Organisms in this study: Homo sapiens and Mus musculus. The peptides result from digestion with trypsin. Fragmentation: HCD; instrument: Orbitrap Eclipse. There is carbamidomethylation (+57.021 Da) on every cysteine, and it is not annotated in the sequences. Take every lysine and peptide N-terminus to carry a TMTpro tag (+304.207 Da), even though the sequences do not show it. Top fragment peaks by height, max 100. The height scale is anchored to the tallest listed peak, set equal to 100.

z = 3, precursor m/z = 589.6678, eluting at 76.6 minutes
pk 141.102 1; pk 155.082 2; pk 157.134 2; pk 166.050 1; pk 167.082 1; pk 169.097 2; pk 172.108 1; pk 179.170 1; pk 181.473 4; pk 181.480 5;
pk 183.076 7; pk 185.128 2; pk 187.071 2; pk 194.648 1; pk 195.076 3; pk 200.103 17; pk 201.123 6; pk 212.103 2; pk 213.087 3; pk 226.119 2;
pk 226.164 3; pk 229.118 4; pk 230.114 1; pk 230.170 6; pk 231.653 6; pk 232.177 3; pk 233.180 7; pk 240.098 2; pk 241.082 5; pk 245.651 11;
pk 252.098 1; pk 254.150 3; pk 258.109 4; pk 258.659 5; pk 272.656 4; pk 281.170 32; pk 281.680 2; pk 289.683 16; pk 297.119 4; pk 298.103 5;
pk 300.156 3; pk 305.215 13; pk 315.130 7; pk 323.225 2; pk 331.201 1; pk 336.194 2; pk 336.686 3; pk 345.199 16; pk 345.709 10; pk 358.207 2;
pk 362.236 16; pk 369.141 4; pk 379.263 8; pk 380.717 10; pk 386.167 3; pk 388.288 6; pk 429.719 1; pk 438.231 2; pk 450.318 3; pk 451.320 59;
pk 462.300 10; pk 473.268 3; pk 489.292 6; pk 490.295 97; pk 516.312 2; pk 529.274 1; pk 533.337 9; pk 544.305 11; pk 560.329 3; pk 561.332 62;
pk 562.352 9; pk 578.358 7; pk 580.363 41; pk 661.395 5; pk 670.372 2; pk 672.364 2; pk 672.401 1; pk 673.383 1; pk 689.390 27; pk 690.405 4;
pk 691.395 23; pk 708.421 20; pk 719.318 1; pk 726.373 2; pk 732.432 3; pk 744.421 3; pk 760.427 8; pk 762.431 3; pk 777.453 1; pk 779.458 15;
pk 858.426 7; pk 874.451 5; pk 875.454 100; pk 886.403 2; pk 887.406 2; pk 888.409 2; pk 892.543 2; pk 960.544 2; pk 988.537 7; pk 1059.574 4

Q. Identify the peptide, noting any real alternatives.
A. GQAQADLAQEK
Confidence in the match: near certain, 99%

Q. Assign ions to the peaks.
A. y1 = 451.320 | y1++ = 226.164 | y2 = 580.363 | y3 = 708.421 | y4 = 779.458 | y5 = 892.543 | b1 = 362.236 | b2 = 490.295 | b3 = 561.332 | b4 = 689.390 | b5 = 760.427 | b6 = 875.454 | b7 = 988.537 | b8 = 1059.574 | y2-H2O = 562.352 | y2-H2O++ = 281.680 | y3-H2O = 690.405 | y3-NH3 = 691.395 | y3-H2O++ = 345.709 | y4-NH3 = 762.431 | b2-NH3 = 473.268 | b3-NH3 = 544.305 | b4-NH3 = 672.364 | b6-NH3 = 858.426 | a2 = 462.300 | a3 = 533.337 | a4 = 661.395 | a5 = 732.432 | a7 = 960.544 | int LA-CO = 157.134 | int QA-CO = 172.108 | int LA = 185.128 | int AD = 187.071 | int QA = 200.103 | int DL-CO = 201.123 | int DL = 229.118 | int QE-CO = 230.114 | int QE-H2O = 240.098 | int QE = 258.109 | int ADL = 300.156 | int QAD = 315.130 | int AQAD = 386.167 | cleaved tag = 305.215

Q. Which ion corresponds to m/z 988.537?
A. Identity of m/z 988.537: b7 - the first 7 residues (GQAQADL), charge 1+.